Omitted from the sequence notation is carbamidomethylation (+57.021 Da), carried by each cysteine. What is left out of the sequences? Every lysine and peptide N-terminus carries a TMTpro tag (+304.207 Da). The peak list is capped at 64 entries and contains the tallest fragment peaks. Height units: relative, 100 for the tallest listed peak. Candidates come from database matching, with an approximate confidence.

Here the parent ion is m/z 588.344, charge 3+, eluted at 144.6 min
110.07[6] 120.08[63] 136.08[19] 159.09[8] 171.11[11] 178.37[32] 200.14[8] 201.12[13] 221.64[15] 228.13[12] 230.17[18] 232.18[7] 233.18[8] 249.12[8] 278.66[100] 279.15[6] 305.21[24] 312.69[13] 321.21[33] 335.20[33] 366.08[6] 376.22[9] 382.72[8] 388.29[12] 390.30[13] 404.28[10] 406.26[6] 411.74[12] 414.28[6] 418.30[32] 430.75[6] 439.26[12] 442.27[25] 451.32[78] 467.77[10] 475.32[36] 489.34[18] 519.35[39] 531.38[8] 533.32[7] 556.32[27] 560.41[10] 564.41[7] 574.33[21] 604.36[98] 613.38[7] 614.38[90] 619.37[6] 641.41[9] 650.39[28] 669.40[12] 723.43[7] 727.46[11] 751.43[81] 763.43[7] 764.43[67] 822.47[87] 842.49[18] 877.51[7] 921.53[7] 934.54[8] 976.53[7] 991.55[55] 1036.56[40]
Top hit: IADFAVDLYK, secure, 99%
Mods: only the fixed ones | Molecular formula: C71[13C]14H133N13[15N]4O22 | Calculated mass: 1762.0162 Da | Matched intensity: 46% | Bond coverage: 9 of 9 | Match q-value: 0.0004 | Source protein: Serpin I2 (Serpini2, Q9JK88) | Position in protein: 26-35 | Species: Mus musculus | Residues the ladder does not order: none
Fragment ions: 120.08 is imm(F), 136.08 is imm(Y), 171.11 is internal AV, 305.21 is intact tag, 390.30 is a1, 418.30 is b1, 451.32 is y1, 489.34 is b2, 604.36 is b3, 614.38 is y2, 723.43 is a4, 727.46 is y3, 751.43 is b4, 822.47 is b5, 842.49 is y4, 921.53 is b6, 1036.56 is b7

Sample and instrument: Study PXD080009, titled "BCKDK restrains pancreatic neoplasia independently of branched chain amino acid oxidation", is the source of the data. Biological source: Mus musculus. The sample: material: pancreas tissue; extract: phosphopeptide enrichment (Fe-NTA). The proteins had been digested by trypsin. The peptide ions were fragmented by HCD; the mass spectrometer was Orbitrap Fusion Lumos.